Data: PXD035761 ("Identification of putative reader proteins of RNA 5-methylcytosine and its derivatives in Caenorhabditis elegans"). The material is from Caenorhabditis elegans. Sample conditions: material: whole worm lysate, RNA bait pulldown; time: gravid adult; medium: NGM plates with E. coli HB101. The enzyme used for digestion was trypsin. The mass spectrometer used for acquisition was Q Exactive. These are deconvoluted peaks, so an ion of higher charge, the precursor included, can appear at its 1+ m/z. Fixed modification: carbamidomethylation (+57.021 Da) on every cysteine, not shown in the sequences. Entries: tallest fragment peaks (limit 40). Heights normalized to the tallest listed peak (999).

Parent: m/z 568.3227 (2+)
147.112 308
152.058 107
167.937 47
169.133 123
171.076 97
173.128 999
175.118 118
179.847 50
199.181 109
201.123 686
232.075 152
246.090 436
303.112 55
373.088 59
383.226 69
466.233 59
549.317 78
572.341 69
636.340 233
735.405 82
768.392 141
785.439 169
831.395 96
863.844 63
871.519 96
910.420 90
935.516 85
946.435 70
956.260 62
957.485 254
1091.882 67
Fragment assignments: 147.11 y1+ +K; 466.23 y4+ +ATM[Oxidation]; 636.34 y6+ +GI; 735.41 y7+ +V; 935.52 y9+ +LS; 201.12 b2+ +SI; 572.34 y6-CH4SO+; 871.52 y9-CH4SO+; 383.23 b4-H2O+; 173.13 a2+
Ranked matches:
1) SILSVGIATM[Oxidation]K	secure
Calculated monoisotopic mass: 1134.6318 Da | Precursor error: -0.9 ppm | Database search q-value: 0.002 | Source protein: Target of EGR1 protein 1 (parn-2, Q9NA76) | Residues: 90-100 | Organism: Caenorhabditis elegans